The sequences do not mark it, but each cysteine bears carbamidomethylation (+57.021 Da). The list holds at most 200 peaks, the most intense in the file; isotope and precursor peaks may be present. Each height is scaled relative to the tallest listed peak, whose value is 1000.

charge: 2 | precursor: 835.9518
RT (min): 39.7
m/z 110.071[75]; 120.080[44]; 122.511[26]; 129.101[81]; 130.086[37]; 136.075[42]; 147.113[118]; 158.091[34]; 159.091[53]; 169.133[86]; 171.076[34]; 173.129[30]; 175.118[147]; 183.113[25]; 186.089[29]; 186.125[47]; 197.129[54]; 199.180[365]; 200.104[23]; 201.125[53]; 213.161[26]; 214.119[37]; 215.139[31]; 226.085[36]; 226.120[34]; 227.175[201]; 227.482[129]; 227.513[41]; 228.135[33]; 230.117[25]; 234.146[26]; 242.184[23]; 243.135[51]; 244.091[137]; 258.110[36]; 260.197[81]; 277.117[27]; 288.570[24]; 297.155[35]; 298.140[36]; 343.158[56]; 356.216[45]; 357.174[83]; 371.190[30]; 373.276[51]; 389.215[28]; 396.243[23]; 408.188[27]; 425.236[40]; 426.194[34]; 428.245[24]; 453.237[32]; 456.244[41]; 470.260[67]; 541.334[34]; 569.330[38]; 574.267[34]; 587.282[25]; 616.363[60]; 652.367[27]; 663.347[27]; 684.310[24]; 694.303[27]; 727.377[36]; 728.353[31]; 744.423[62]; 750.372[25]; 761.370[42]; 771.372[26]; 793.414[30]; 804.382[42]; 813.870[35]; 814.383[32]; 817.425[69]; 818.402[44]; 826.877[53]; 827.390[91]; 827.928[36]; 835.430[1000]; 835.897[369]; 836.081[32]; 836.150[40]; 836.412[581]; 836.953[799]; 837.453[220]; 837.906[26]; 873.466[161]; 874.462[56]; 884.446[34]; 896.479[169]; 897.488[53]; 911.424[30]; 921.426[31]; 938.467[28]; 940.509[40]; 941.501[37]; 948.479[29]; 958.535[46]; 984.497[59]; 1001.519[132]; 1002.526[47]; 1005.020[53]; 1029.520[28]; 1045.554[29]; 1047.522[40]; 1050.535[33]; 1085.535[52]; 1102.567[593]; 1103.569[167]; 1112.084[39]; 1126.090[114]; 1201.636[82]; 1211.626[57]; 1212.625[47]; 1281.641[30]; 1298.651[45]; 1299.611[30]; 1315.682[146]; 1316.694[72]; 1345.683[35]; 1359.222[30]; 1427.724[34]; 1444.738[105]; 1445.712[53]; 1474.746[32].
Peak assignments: y1 +K 147.113, y2 +L 260.197, y3 +L 373.276, y5 +NE 616.363, y6 +Q 744.423, y7 +E 873.466, y8 +Q 1001.519, y9 +T 1102.567, y10 +V 1201.636, y11 +N 1315.682, y12 +E 1444.738, b2 +LL 227.175, b3 +E 356.216, b4 +N 470.260, b5 +V 569.330, y1-H2O 129.101, y1-NH3 130.086, y2-H2O 242.184, y8-NH3 984.497, y9-NH3 1085.535, y11-NH3 1298.651, y12-NH3 1427.724, b4-NH3 453.237, b6-H2O 652.367, a2 199.180, a5 541.334, int(NV-CO) 186.125, int(NV) 214.119, int(LE-CO) 215.139, int(LE) 243.135, int(EN) 244.091, int(QE) 258.110, int(ENV) 343.158, int(LEN) 357.174, int(LENV) 456.244, y7 M+1 874.462, y8 M+1 1002.526, y9 M+1 1103.569, y11 M+1 1316.694
ID: LLENVTQEQNELLK, probability 99%
Mods: none | Elemental formula: C72H123N19O26 | Error: +0.2 ppm | Explained intensity: 36% | Bonds covered: 11 of 13 | Source protein: Nesprin-2 (SYNE2, F1MF78) | Position in protein: 3986-3999 | Species: Bos taurus

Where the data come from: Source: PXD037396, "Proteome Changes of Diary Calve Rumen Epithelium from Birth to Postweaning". Species sampled: Bos taurus. The sample: strain: Holstein; material: rumen epithelium. Cleaved with trypsin. Fragmentation was carried out by HCD, with Q Exactive HF as the instrument.